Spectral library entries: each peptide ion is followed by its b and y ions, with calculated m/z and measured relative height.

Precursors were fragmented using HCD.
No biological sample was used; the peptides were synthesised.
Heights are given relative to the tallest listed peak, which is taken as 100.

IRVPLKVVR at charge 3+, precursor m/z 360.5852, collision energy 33
175.119:31 [y1]
185.134:4 [b3++]
187.132:1 [y3++]
233.660:4 [b4++]
251.179:4 [y4++]
270.192:30 [b2]
274.187:30 [y2]
369.261:100 [b3]
373.256:99 [y3]
403.784:4 [b7++]
466.314:5 [b4]
483.832:5 [y8++]
501.351:66 [y4]
579.398:32 [b5]
614.435:10 [y5]
707.493:8 [b6]
711.488:3 [y6]

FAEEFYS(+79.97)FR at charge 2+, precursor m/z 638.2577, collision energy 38
175.119:81 [y1]
219.113:100 [b2]
322.187:38 [y2]
348.155:22 [b3]
489.186:11 [y3]

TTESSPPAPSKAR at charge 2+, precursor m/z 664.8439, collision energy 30
203.103:14 [b2]
332.145:7 [b3]
363.716:6 [y7++]
412.243:80 [y8++]
419.177:4 [b4]
455.759:10 [y9++]
499.275:8 [y10++]
558.336:14 [y5]
563.796:16 [y11++]
614.320:9 [y12++]
726.426:24 [y7]
823.478:100 [y8]
910.510:15 [y9]
997.543:18 [y10]
1126.585:12 [y11]

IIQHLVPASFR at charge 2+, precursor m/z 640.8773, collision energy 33
175.119:11 [y1]
227.175:13 [b2]
322.187:2 [y2]
355.234:12 [b3]
409.219:2 [y3]
463.764:41 [y8++]
480.257:3 [y4]
492.293:21 [b4]
527.793:8 [y9++]
577.309:100 [y5]
584.335:9 [y10++]
605.377:19 [b5]
676.378:66 [y6]
704.445:11 [b6]
789.462:63 [y7]
926.521:46 [y8]
1054.579:19 [y9]

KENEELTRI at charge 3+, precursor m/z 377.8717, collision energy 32
132.102:8 [y1]
258.145:6 [b2]
288.203:8 [y2]
372.188:13 [b3]
389.251:100 [y3]
501.230:13 [b4]
502.335:52 [y4]
630.273:7 [b5]
631.377:5 [y5]

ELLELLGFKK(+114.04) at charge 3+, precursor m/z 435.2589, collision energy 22
243.134:68 [b2]
261.156:6 [y1]
268.663:9 [y3++]
297.174:18 [y4++]
353.716:26 [y5++]
356.218:27 [b3]
389.251:9 [y2]
410.258:35 [y6++]
474.779:25 [y7++]
485.261:5 [b4]
522.310:7 [b9++]
531.321:35 [y8++]
536.319:23 [y3]
593.341:100 [y4]
598.345:9 [b5]
706.425:39 [y5]
819.509:19 [y6]

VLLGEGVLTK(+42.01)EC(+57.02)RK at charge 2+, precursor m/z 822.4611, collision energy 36
147.113:4 [y1]
213.160:100 [b2]
303.214:11 [y2]
326.244:3 [b3]
383.265:4 [b4]
463.245:26 [y3]
488.766:9 [y7++]
538.300:2 [y8++]
566.811:15 [y9++]
569.329:7 [b6]
592.287:21 [y4]
631.332:3 [y10++]
659.843:18 [y11++]
716.385:26 [y12++]
762.393:30 [y5]
772.927:4 [y13++]
863.440:75 [y6]
976.524:95 [y7]
1075.593:19 [y8]
1132.614:82 [y9]
1261.657:22 [y10]
1318.678:89 [y11]
1431.762:40 [y12]

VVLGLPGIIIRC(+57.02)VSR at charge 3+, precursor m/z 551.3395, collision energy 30
175.119:2 [y1]
199.144:15 [b2]
369.250:2 [b4]
537.316:1 [y9++]
585.842:34 [y10++]
642.384:5 [y11++]
670.895:41 [y12++]
727.437:100 [y13++]
776.971:7 [y14++]

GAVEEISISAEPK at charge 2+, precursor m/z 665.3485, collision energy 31
129.066:6 [b2]
147.113:20 [y1]
228.134:37 [b3]
244.166:72 [y2]
357.177:19 [b4]
373.208:11 [y3]
444.245:15 [y4]
486.219:21 [b5]
531.277:51 [y5]
599.304:7 [b6]
601.319:6 [y11++]
636.838:3 [y12++]
644.361:23 [y6]
686.336:5 [b7]
731.393:100 [y7]
844.477:59 [y8]
973.520:67 [y9]
1102.563:54 [y10]
1201.631:5 [y11]

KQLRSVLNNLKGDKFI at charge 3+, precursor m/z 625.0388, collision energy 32
132.102:33 [y1]
257.161:2 [b2]
279.170:44 [y2]
307.193:2 [b5++]
354.208:7 [y6++]
356.727:13 [b6++]
407.265:6 [y3]
410.750:4 [y7++]
413.269:11 [b7++]
467.771:2 [y8++]
470.290:17 [b8++]
527.312:48 [b9++]
579.314:17 [y5]
581.335:100 [y10++]
583.854:20 [b10++]
613.378:9 [b5]
647.901:13 [b11++]
676.412:7 [b12++]
707.409:30 [y6]
712.446:11 [b6]
733.926:35 [b13++]
797.973:52 [b14++]
808.978:7 [y14++]
820.493:6 [y7]
825.531:11 [b7]
871.507:19 [b15++]
873.007:7 [y15++]
934.536:4 [y8]
939.573:11 [b8]
1053.616:9 [b9]
1166.700:9 [b10]

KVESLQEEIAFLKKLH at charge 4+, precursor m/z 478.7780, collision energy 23
156.077:11 [y1]
228.171:2 [b2]
269.161:2 [y2]
279.168:2 [b5++]
343.198:10 [b6++]
357.213:5 [b3]
393.255:3 [y6++]
397.256:1 [y3]
407.719:3 [b7++]
409.908:1 [y10+++]
428.774:12 [y7++]
444.245:35 [b4]
452.594:16 [y11+++]
485.316:20 [y8++]
490.289:2 [y12+++]
519.300:1 [y13+++]
525.351:2 [y4]
549.837:38 [y9++]
557.329:45 [b5]
614.358:100 [y10++]
678.388:20 [y11++]
685.388:7 [b6]
785.503:2 [y6]
814.430:2 [b7]
856.540:2 [y7]

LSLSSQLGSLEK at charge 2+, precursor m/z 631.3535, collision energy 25
147.113:12 [y1]
201.123:81 [b2]
276.155:11 [y2]
314.207:9 [b3]
389.239:8 [y3]
401.239:20 [b4]
431.237:5 [y8++]
474.753:4 [y9++]
476.271:15 [y4]
488.271:2 [b5]
531.295:68 [y10++]
533.293:63 [y5]
574.812:13 [y11++]
616.330:8 [b6]
646.377:36 [y6]
729.414:6 [b7]
774.436:18 [y7]
786.436:2 [b8]
861.468:55 [y8]
948.500:100 [y9]
1061.584:41 [y10]
1115.594:2 [b11]
1148.616:26 [y11]

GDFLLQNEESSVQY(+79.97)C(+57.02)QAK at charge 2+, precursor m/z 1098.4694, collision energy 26
147.113:7 [y1]
218.150:10 [y2]
320.124:94 [b3]
433.208:100 [b4]
506.239:67 [y4]
546.292:74 [b5]
674.351:33 [b6]
749.269:64 [y5]
825.827:13 [y13++]
877.327:84 [y6]
882.369:34 [y14++]
917.436:32 [b8]
938.911:15 [y15++]
976.396:34 [y7]
1012.445:10 [y16++]
1046.479:14 [b9]
1063.428:75 [y8]
1150.460:99 [y9]
1279.502:56 [y10]
1408.545:41 [y11]
1522.588:79 [y12]

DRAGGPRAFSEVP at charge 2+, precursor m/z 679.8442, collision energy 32
116.071:23 [y1]
215.139:5 [y2]
272.135:7 [b2]
343.172:1 [b3]
355.688:5 [b7++]
391.207:2 [b8++]
457.215:1 [b5]
464.741:2 [b9++]
508.257:3 [b10++]
508.762:1 [y10++]
572.778:59 [b11++]
622.331:100 [y12++]
1015.507:1 [b10]
1016.516:2 [y10]
1087.553:6 [y11]